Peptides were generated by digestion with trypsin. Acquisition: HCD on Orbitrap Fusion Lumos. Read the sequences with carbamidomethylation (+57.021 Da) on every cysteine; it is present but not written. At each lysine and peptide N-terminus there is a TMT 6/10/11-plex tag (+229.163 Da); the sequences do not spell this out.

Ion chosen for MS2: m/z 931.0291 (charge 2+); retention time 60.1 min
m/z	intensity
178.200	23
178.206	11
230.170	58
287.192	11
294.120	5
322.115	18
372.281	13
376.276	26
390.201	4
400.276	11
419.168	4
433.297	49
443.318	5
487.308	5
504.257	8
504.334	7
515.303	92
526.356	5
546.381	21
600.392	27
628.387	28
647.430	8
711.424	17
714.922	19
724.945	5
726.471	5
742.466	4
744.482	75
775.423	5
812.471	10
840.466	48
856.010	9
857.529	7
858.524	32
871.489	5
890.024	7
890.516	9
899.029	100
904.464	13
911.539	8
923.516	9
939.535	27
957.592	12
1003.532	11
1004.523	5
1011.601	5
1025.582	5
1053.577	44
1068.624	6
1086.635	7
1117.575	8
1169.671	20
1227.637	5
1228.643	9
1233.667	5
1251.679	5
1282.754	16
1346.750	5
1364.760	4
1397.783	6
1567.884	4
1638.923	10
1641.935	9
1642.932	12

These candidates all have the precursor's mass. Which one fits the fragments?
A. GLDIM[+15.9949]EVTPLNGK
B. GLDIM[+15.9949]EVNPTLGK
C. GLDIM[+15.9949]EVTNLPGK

Candidate B: GLDIM[+15.9949]EVNPTLGK. Matched b and y ions: 14 for A, 18 for B and 14 for C.

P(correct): 0.99
Fragment ions:
ion	m/z
whole tag	230.170
b1	287.192
a2	372.281
y1	376.276
b2	400.276
y2	433.297
a3	487.308
b3	515.303
y3	546.381
a4	600.392
b4	628.387
y4	647.430
b5-CH4SO	711.424
y5-H2O	726.471
y5	744.482
b5	775.423
b6-CH4SO	840.466
y6	858.524
precursor-CH4SO^2+	899.029
b6	904.464
b7-CH4SO	939.535
y7	957.592
b7	1003.532
b8-CH4SO	1053.577
y8-H2O	1068.624
y8	1086.635
b8	1117.575
y9-CH4SO	1169.671
y9	1233.667
b10-CH4SO	1251.679
y10-CH4SO	1282.754
y10	1346.750
b11-CH4SO	1364.760
y11-CH4SO	1397.783